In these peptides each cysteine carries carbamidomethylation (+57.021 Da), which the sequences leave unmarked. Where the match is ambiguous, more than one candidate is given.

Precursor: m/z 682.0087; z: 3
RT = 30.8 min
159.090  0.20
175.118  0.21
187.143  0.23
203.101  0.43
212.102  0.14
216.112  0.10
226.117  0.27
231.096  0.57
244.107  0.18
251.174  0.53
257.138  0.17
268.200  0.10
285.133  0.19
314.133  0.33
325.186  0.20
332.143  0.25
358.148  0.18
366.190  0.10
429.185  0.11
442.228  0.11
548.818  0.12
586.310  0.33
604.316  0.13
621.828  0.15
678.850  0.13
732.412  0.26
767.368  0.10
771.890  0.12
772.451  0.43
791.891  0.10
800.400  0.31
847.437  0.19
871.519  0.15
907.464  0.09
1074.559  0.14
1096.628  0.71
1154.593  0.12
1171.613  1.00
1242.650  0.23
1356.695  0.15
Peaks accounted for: 175.118 (y1 +R), 604.316 (y4 +WKD), 732.412 (y5 +K), 847.437 (y6 +D), 1074.559 (y8 +NI), 1171.613 (y9 +P), 586.310 (y9++), 1242.650 (y10 +A), 621.828 (y10++), 1356.695 (y11 +N), 678.850 (y11++), 771.890 (y12++ +W), 800.400 (y13++ +G), 907.464 (y15++ +TI), 231.096 (b2 +TE), 332.143 (b3 +T), 1154.593 (y9-NH3), 791.891 (y13-NH3++), 314.133 (b3-H2O), 203.101 (a2), 212.102 (int. PN), 216.112 (int. GW-CO), 244.107 (int. GW), 325.186 (int. PNI), 358.148 (int. GWN), 429.185 (int. GWNA), 159.090 (immonium W)
Candidates, best first: {"TETIGWNAPNIDKWKDR": "secure"}
Formula: C91H138N26O28; Monoisotopic mass: 2043.0174 Da; Precursor error: -6.4 ppm; Bonds covered: 12 of 16; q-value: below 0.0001; Precursor neutral mass: 2043.004 Da

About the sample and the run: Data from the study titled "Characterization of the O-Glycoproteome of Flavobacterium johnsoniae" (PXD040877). Organism: Flavobacterium johnsoniae UW101. Sample details: strain: UW101; material: soluble fraction; extract: SDS-PAGE gel bands, trypsin digest. Digested with trypsin. The data come from Orbitrap Fusion Lumos.